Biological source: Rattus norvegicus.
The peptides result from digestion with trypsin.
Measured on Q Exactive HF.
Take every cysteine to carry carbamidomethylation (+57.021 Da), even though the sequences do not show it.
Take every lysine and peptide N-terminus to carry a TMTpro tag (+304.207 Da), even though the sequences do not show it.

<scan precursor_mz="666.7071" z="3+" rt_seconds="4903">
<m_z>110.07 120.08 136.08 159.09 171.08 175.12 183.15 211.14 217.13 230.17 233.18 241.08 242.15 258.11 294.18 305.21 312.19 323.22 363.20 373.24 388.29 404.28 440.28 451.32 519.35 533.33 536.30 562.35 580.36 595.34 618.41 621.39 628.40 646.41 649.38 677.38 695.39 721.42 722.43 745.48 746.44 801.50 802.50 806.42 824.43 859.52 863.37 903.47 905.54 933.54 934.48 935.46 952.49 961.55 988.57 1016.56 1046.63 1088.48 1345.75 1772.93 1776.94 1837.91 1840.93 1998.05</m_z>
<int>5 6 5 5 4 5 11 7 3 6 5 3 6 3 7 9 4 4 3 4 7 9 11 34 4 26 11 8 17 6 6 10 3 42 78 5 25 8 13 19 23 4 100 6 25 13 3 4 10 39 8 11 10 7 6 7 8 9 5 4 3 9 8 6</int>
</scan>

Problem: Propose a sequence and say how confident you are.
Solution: VEIVGMLQEDEK
Conf.: secure

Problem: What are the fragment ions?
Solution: {"internal LQ": 242.15, "internal QE": 258.11, "tag ion": 305.21, "b1+": 404.28, "y1+": 451.32, "b2+": 533.33, "y2-H2O+": 562.35, "y2+": 580.36, "a3+": 618.41, "b3-H2O+": 628.40, "b3+": 646.41, "y3-H2O+": 677.38, "y3+": 695.39, "b4+": 745.48, "b5+": 802.50, "y4-H2O+": 806.42, "y4+": 824.43, "a6+": 905.54, "b6+": 933.54, "y5-H2O+": 934.48, "y5-NH3+": 935.46, "y5+": 952.49, "b7+": 1046.63}

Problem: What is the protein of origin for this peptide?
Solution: SMEK homolog 1 (Ppp4r3a, A0A8I6AS21), residues 298 to 309.